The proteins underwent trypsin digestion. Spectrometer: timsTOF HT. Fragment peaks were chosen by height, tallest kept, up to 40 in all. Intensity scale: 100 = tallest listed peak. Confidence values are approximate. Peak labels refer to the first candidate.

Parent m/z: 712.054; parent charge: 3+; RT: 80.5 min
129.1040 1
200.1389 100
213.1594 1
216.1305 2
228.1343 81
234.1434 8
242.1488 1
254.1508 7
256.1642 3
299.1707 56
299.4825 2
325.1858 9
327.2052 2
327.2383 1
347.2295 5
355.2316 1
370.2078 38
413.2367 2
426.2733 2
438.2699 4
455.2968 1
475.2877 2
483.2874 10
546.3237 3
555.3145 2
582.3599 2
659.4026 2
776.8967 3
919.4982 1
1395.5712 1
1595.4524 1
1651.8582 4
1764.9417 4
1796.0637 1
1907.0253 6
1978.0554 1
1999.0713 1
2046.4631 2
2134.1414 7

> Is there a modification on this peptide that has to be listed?
Yes. On the peptide: carbamidomethylation on the N-terminus.

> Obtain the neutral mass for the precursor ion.
In daltons, 2133.140, from (m/z − 1.00728) × 3.

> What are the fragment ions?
{"y2 +SK": 234.1434, "y3 +L": 347.2295, "y5 +GA": 475.2877, "y6 +A": 546.3237, "y7 +I": 659.4026, "y15^2+": 776.8967, "y16 +V": 1651.8582, "y17 +L": 1764.9417, "y19 +AA": 1907.0253, "y20 +A": 1978.0554, "b2 +(cam)-VA": 228.1343, "b3 +A": 299.1707, "b4 +A": 370.2078, "b5 +L": 483.2874, "b6 +V": 582.3599, "y2-H2O": 216.1305, "a1": 129.1040, "a2": 200.1389, "a5": 455.2968, "precursor": 2134.1414, "int. LV": 213.1594, "int. IAG": 242.1488, "int. AAL": 256.1642, "int. AALV": 355.2316, "int. ALVE": 413.2367}

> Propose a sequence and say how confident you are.
1. (cam)-VAAALVEAVNHIDDIAGALSK (confidence 0.90)

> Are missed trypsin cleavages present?
Zero missed sites.

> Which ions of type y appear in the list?
y2, y3, y5, y6, y7, y15, y16, y17, y19 and y20.

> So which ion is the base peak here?
Peak at m/z 200.1389, assigned a2: the first 2 residues (VA), charge 1+, minus CO.

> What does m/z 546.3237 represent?
m/z 546.3237 is assigned as y6, that is, the last 6 residues (AGALSK), charge 1+.